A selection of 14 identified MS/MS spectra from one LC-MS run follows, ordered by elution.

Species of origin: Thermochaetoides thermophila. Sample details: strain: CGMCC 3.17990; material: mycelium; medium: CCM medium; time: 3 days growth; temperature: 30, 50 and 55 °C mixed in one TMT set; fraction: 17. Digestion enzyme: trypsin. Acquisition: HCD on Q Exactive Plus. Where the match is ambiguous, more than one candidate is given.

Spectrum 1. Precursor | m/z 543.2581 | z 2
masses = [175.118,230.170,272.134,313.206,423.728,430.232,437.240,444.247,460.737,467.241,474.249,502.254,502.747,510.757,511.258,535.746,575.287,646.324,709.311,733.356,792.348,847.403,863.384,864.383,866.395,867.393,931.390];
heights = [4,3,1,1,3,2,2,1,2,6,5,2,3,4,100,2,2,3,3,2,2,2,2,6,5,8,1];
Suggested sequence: [+229.1629]-M[+15.9949]MMASNR
Reliability: fairly confident, 85%
Fragment annotation: 511.26 (precursor-CH4SO^2+), 175.12 (y1), 646.32 (b4-CH4SO), 230.17 (cleaved tag), 709.31 (y6), 733.36 (b5-CH4SO), 575.29 (b3-CH4SO), 847.40 (b6-CH4SO), 272.13 (y2-NH3), 444.25 (b2-CH4SO)

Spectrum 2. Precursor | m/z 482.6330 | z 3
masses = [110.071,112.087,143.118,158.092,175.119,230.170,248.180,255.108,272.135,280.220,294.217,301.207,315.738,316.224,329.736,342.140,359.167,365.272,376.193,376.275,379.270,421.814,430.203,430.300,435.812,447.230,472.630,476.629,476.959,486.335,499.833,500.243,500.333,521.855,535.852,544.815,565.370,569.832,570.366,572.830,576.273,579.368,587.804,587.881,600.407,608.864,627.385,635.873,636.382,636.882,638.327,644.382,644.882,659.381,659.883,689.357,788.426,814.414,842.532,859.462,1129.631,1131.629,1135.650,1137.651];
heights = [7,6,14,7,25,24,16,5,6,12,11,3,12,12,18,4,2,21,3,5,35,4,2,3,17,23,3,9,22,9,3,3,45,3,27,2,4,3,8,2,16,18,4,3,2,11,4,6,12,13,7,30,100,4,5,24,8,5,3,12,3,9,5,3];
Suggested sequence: [+229.1629]-K[+229.1629]AVIEASNR
Reliability: confident, 99%
Fragment annotation: 500.33 (b5^2+), 379.27 (b3^2+), 535.85 (b6^2+), 175.12 (y1), 689.36 (y6), 230.17 (cleaved tag), 447.23 (y4), 476.96 (precursor-NH3^3+), 329.74 (b2^2+), 579.37 (b7^2+), 435.81 (b4^2+), 576.27 (y5), 859.46 (y8), 294.22 (b1^2+), 476.63 (precursor-H2O^3+), 788.43 (y7), 570.37 (b7-H2O^2+), 158.09 (y1-NH3), 272.14 (y2-NH3), 112.09 (imm. R-NH3), 627.39 (b8-H2O^2+), 376.19 (y3), 359.17 (y3-NH3), 430.20 (y4-NH3)

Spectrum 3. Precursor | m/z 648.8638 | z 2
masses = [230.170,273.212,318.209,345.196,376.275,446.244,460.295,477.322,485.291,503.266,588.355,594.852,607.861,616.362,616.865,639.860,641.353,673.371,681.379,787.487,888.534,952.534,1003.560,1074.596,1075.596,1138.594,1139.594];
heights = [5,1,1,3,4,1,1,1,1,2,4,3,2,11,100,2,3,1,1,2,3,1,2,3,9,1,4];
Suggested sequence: [+229.1629]-DTGIGM[+15.9949]TK[+229.1629]
Reliability: confident, 99%
Fragment annotation: 616.87 (precursor-CH4SO^2+), 230.17 (cleaved tag), 376.28 (y1), 345.20 (b1), 888.53 (y7-CH4SO), 639.86 (precursor-H2O^2+), 787.49 (y6-CH4SO), 503.27 (b3), 460.30 (y2-NH3), 446.24 (b2), 477.32 (y2), 673.37 (b5), 681.38 (y4), 952.53 (y7)

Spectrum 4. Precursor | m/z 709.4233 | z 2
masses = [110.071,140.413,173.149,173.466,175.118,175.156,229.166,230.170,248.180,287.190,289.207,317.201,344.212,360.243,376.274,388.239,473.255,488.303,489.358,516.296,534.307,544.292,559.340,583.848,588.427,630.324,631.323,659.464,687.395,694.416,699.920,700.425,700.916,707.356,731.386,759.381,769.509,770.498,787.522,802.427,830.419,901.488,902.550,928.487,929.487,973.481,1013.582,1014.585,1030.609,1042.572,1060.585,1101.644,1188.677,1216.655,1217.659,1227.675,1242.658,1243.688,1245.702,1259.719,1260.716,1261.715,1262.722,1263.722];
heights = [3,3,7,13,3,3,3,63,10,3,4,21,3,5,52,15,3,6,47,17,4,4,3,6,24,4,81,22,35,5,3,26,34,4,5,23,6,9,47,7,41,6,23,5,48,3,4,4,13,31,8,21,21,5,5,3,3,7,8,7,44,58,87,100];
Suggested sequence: [+229.1629]-SAQDQAVLK[+229.1629]
Reliability: confident, 99%
Fragment annotation: 631.32 (b4), 230.17 (cleaved tag), 376.27 (y1), 929.49 (b7), 787.52 (y5), 489.36 (y2), 830.42 (b6), 700.92 (precursor-NH3^2+), 1042.57 (b8), 588.43 (y3), 759.38 (b5), 902.55 (y6), 659.46 (y4), 317.20 (b1), 1101.64 (y8), 516.30 (b3), 388.24 (b2), 1030.61 (y7), 770.50 (y5-NH3), 802.43 (a6), 901.49 (a7), 488.30 (a3), 360.24 (a2), 731.39 (a5), 289.21 (a1), 1014.59 (y7-NH3 iso1), 1013.58 (y7-NH3)

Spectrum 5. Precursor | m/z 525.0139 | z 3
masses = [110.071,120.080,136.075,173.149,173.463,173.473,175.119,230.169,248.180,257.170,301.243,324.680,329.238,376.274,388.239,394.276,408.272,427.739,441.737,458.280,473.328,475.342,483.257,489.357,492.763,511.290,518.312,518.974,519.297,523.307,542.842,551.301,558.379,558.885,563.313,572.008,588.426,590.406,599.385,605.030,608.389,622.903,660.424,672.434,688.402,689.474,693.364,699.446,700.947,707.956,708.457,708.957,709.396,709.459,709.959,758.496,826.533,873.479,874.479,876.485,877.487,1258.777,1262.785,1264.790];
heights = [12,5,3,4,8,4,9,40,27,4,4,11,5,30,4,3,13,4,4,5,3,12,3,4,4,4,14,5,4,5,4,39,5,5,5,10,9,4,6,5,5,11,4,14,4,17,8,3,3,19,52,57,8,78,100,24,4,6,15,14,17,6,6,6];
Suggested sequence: [+229.1629]-VEK[+229.1629]PATLK[+229.1629]
Reliability: fairly confident, 90%
Fragment annotation: 230.17 (cleaved tag), 376.27 (y1), 758.50 (y5), 408.27 (b3^2+), 622.90 (y7^2+), 599.39 (b7^2+), 458.28 (b2), 558.89 (y6^2+ iso1), 558.38 (y6^2+), 329.24 (b1), 489.36 (y2), 542.84 (b6^2+), 301.24 (a1), 590.41 (y3)

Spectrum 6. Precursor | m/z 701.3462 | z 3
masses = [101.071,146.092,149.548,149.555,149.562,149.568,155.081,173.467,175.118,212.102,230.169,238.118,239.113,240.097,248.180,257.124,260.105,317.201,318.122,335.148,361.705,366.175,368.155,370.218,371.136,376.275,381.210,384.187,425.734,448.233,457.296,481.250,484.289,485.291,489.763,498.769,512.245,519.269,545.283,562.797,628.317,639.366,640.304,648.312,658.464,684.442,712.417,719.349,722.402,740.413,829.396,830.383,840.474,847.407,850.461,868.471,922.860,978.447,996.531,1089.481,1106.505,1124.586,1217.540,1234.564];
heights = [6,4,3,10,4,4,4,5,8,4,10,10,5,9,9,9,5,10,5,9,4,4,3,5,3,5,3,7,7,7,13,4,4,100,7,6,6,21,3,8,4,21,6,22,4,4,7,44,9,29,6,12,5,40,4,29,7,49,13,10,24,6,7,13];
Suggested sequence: [+229.1629]-SPAPGTQQQMQAEALC[+57.0215]R
Reliability: confident, 99%
Fragment annotation: 485.29 (b3), 978.45 (y8), 719.35 (y6), 847.41 (y7), 740.41 (b6), 868.47 (b7), 1106.51 (y9), 648.31 (y5), 639.37 (b5), 519.27 (y4), 1234.56 (y10), 996.53 (b8), 457.30 (a3), 830.38 (y7-NH3), 1089.48 (y9-NH3), 317.20 (b1), 230.17 (cleaved tag), 257.12 (internal-QQ), 335.15 (y2), 722.40 (b6-H2O), 175.12 (y1), 448.23 (y3), 1217.54 (y10-NH3), 384.19 (internal-PGTQ), 712.42 (a6), 640.30 (internal-PGTQQQ), 1124.59 (b9), 512.25 (internal-PGTQQ), 829.40 (y7-H2O), 101.07 (imm. Q), 318.12 (y2-NH3), 260.11 (internal-QM), 840.47 (a7), 850.46 (b7-H2O), 155.08 (internal-PG)

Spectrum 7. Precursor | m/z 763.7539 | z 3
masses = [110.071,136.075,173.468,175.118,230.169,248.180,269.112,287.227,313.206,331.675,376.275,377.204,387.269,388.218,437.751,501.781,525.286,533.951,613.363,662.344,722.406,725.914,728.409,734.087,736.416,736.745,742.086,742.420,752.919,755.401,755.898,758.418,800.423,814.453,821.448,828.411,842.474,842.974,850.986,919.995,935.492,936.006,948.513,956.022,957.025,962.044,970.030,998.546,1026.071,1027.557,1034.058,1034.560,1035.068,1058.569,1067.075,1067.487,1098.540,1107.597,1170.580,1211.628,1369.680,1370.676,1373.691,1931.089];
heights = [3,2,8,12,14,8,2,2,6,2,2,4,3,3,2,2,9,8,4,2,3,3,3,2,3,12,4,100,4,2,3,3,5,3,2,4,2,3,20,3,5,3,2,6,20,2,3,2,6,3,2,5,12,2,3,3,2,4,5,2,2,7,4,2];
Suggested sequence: [+229.1629]-M[+15.9949]PDHLVQVAHFRPEVLR
Reliability: fairly confident, 90%
Fragment annotation: 742.42 (precursor-CH4SO^3+), 850.99 (y14^2+), 957.03 (y16^2+), 230.17 (cleaved tag), 175.12 (y1), 525.29 (b3-CH4SO), 377.20 (b1), 613.36 (y5), 1107.60 (y9-NH3), 387.27 (y3), 725.91 (y12^2+), 110.07 (imm. H), 842.97 (y14-NH3^2+ iso1), 948.51 (y16-NH3^2+), 842.47 (y14-NH3^2+), 662.34 (b4-CH4SO)

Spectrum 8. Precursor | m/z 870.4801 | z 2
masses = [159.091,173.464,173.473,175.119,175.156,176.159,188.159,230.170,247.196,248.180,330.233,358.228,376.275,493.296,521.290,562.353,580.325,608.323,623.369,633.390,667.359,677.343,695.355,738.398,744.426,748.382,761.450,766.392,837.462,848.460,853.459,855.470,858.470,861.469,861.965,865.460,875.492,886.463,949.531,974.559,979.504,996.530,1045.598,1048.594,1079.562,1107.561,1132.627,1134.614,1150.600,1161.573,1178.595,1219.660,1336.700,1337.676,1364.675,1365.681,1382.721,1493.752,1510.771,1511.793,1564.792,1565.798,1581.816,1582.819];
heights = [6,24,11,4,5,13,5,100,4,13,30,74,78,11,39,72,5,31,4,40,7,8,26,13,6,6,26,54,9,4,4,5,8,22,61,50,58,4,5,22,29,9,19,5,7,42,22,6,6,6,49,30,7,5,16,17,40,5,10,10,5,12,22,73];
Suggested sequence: [+229.1629]-QYSSAVNQAWK[+229.1629]
Reliability: confident, 99%
Fragment annotation: 230.17 (cleaved tag), 376.28 (y1), 358.23 (b1), 562.35 (y2), 861.97 (precursor-NH3^2+), 875.49 (y5), 766.39 (b5), 865.46 (b6), 1178.60 (b9), 1107.56 (b8), 1382.72 (y10), 633.39 (y3), 521.29 (b2), 608.32 (b3), 1219.66 (y9), 330.23 (a1), 979.50 (b7), 695.36 (b4), 761.45 (y4), 974.56 (y6), 861.47 (precursor-H2O^2+), 1132.63 (y8), 1045.60 (y7), 1365.68 (b10 iso1), 1364.68 (b10), 738.40 (a5), 493.30 (a2), 837.46 (a6), 858.47 (y5-NH3), 677.34 (b4-H2O), 667.36 (a4), 1079.56 (a8), 159.09 (imm. W), 744.43 (y4-NH3), 748.38 (b5-H2O), 1161.57 (b9-NH3), 1150.60 (a9), 580.33 (a3)

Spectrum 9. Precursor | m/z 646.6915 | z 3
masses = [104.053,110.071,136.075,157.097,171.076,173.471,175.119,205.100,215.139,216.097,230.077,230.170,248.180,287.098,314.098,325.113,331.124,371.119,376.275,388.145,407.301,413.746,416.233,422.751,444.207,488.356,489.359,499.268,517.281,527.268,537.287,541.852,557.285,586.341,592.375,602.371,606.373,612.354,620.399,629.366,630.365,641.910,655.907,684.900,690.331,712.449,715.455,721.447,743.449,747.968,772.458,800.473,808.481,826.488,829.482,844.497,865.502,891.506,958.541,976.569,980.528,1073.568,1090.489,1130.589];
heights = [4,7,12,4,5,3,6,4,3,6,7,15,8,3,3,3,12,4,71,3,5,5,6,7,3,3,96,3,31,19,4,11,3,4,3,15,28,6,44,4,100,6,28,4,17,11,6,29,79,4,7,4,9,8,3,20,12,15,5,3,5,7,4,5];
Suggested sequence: [+229.1629]-GETIITNDGSTMLK[+229.1629]
Reliability: confident, 99%
Fragment annotation: 630.37 (b4), 489.36 (y2), 743.45 (b5), 376.28 (y1), 620.40 (y3), 517.28 (b3), 721.45 (y4), 844.50 (b6), 230.17 (cleaved tag), 602.37 (a4), 865.50 (y6), 331.12 (internal-TND), 808.48 (y5), 826.49 (b6-H2O), 230.08 (internal-ND), 1073.57 (b8), 612.35 (b4-H2O), 216.10 (internal-TN), 715.46 (a5), 416.23 (b2), 958.54 (b7), 980.53 (y7), 1130.59 (b9), 104.05 (imm. M), 499.27 (b3-H2O), 444.21 (internal-ITND), 215.14 (internal-TI), 388.15 (internal-TNDG), 287.10 (internal-NDG)

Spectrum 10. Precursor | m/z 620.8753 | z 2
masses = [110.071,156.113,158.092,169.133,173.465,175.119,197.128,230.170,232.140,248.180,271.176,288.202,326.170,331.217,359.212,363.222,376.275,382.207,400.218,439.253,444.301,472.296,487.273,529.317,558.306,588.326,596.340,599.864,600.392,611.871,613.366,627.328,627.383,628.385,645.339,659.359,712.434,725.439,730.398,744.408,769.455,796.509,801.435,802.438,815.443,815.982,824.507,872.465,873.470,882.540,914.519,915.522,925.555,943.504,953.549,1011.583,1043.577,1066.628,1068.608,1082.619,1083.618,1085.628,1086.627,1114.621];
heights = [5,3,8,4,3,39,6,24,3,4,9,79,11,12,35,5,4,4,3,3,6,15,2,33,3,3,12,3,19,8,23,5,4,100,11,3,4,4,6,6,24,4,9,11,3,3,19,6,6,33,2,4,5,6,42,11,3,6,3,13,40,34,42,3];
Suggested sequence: [+229.1629]-EIGVPVELR
Reliability: confident, 99%
Fragment annotation: 628.39 (b4), 288.20 (y2), 953.55 (b7), 175.12 (y1), 359.21 (b1), 529.32 (b3), 882.54 (y8), 769.46 (y7), 230.17 (cleaved tag), 613.37 (y5), 824.51 (b6), 600.39 (a4), 472.30 (b2), 596.34 (y5-NH3), 331.22 (a1), 326.17 (internal-PVE), 271.18 (y2-NH3), 158.09 (y1-NH3), 611.87 (precursor-H2O^2+), 444.30 (a2), 197.13 (internal-VP), 1066.63 (b8), 925.56 (a7), 796.51 (a6), 712.43 (y6), 169.13 (internal-VP-CO), 725.44 (b5), 439.25 (internal-PVEL), 400.22 (y3-NH3)

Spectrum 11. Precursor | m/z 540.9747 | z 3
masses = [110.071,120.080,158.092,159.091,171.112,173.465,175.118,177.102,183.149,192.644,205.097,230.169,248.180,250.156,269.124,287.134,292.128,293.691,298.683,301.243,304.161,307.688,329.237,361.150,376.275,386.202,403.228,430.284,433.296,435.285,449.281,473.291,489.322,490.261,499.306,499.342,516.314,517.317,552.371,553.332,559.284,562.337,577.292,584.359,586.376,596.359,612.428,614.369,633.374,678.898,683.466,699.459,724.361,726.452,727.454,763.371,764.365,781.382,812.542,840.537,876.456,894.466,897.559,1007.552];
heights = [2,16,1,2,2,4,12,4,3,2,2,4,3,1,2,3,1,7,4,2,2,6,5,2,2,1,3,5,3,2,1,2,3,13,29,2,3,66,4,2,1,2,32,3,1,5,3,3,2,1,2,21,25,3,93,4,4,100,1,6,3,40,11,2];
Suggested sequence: [+229.1629]-VTSPIIGFSSVER
Reliability: confident, 99%
Fragment annotation: 781.38 (y7), 727.45 (b5), 517.32 (b3), 894.47 (y8), 577.29 (y5), 499.31 (b3-H2O), 724.36 (y6), 699.46 (a5), 120.08 (imm. F), 490.26 (y4), 175.12 (y1), 897.56 (b7), 840.54 (b6), 430.28 (b2), 329.24 (b1), 596.36 (b4-H2O), 763.37 (y7-H2O), 177.10 (internal-GF-CO), 230.17 (cleaved tag), 403.23 (y3), 489.32 (a3), 287.13 (y2-NH3), 614.37 (b4), 876.46 (y8-H2O), 171.11 (internal-IG), 304.16 (y2), 205.10 (internal-GF), 1007.55 (y9), 301.24 (a1), 559.28 (y5-H2O), 386.20 (y3-NH3), 812.54 (a6), 158.09 (y1-NH3), 292.13 (internal-GFS), 586.38 (a4)

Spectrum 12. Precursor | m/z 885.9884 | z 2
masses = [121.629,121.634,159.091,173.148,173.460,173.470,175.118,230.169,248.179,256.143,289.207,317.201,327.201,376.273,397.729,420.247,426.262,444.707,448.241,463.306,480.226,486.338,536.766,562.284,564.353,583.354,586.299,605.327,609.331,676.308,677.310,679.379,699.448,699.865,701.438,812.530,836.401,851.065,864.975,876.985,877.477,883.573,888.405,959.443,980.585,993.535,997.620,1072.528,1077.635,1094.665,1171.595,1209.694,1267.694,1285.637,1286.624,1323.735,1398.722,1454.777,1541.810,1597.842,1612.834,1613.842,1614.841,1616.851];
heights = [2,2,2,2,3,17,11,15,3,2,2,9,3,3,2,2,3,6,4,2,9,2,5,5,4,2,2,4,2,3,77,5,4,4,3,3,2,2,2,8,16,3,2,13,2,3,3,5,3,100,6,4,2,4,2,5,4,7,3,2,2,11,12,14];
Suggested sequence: [+229.1629]-SMNDPNAIVNLVVR
Reliability: confident, 99%
Fragment annotation: 1094.67 (y10), 677.31 (b4), 877.48 (precursor-NH3^2+), 230.17 (cleaved tag), 959.44 (b7), 175.12 (y1), 317.20 (b1), 876.99 (precursor-H2O^2+), 1454.78 (y13), 1171.60 (b9), 1072.53 (b8), 1323.74 (y12), 562.28 (b3), 699.45 (y6), 448.24 (b2), 1209.69 (y11), 1285.64 (b10), 1398.72 (b11), 883.57 (y8), 327.20 (internal-IVN), 997.62 (y9), 1077.64 (y10-NH3), 812.53 (y7), 888.41 (b6), 420.25 (a2), 609.33 (internal-PNAIVN), 289.21 (a1), 486.34 (y4), 583.35 (y5-NH3), 980.59 (y9-NH3)

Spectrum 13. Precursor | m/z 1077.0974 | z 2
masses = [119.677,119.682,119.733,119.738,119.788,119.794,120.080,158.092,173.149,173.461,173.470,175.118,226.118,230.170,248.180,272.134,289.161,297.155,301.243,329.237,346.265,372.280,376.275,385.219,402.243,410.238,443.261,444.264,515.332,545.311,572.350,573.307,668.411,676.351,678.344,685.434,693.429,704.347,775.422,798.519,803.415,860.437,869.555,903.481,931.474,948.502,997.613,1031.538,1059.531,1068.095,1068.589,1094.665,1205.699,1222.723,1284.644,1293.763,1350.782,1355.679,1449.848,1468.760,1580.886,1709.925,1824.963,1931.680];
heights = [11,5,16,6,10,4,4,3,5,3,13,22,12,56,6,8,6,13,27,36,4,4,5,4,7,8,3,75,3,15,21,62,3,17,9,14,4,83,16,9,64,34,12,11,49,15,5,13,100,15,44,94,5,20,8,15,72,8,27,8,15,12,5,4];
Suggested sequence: [+229.1629]-VDEMVGAQPQALLGLLNR
Reliability: confident, 99%
Fragment annotation: 1059.53 (b8), 1094.67 (y10), 704.35 (b4), 444.26 (b2), 1350.78 (y13), 803.42 (b5), 573.31 (b3), 230.17 (cleaved tag), 931.47 (b7), 1068.59 (precursor-NH3^2+), 329.24 (b1), 860.44 (b6), 1449.85 (y14), 301.24 (a1), 175.12 (y1), 572.35 (y5), 1222.72 (y11), 676.35 (a4), 775.42 (a5), 1068.10 (precursor-H2O^2+), 1293.76 (y12), 545.31 (a3), 1580.89 (y15), 685.43 (y6), 1031.54 (a8), 297.16 (internal-AQP), 1709.93 (y16), 869.56 (y8), 226.12 (internal-QP), 903.48 (a7), 798.52 (y7), 272.13 (y2-NH3), 410.24 (internal-PQAL), 1355.68 (b11), 1468.76 (b12), 1284.64 (b10), 402.24 (y3), 289.16 (y2), 1824.96 (y17), 1205.70 (y11-NH3), 997.61 (y9), 385.22 (y3-NH3), 515.33 (y4), 158.09 (y1-NH3), 668.41 (y6-NH3)

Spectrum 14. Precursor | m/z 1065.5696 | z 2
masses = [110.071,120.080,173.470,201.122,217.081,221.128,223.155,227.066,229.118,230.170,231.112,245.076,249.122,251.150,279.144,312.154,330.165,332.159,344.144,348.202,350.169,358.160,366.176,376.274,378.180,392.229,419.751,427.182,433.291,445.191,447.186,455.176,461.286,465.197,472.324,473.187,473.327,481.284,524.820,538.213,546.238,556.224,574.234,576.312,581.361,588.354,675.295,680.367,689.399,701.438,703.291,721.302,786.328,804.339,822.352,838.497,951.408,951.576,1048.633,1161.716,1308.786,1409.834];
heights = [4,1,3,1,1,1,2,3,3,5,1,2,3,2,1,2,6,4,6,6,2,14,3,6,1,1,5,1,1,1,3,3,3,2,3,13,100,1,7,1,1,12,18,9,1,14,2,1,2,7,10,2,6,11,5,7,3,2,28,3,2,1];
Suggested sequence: [+42.0106]-SDLDTFTFIPLHIDPK[+229.1629]
Reliability: confident, 99%
Fragment annotation: 473.33 (y2), 1048.63 (y7), 574.23 (b5), 588.35 (y3), 358.16 (b3), 473.19 (b4), 556.22 (b5-H2O), 804.34 (b7-H2O), 703.29 (b6-H2O), 576.31 (internal-PLHID), 701.44 (y4), 838.50 (y5), 330.17 (a3), 376.27 (y1), 344.14 (internal-DLD), 348.20 (internal-PLH), 822.35 (b7), 230.17 (cleaved tag), 110.07 (imm. H), 332.16 (internal-TFT-H2O), 227.07 (b2-H2O), 1161.72 (y8), 455.18 (b4-H2O), 249.12 (internal-TF), 951.41 (b8-H2O), 366.18 (internal-HID), 461.29 (internal-IPLH), 229.12 (internal-DL), 721.30 (b6), 251.15 (internal-LH), 951.58 (y6), 223.16 (internal-LH-CO), 350.17 (internal-TFT), 1308.79 (y9), 245.08 (b2), 465.20 (internal-DTFT), 217.08 (a2), 581.36 (y8^2+), 120.08 (imm. F), 1409.83 (y10), 221.13 (internal-TF-CO), 445.19 (a4), 546.24 (a5), 231.11 (internal-TF-H2O), 201.12 (internal-DL-CO)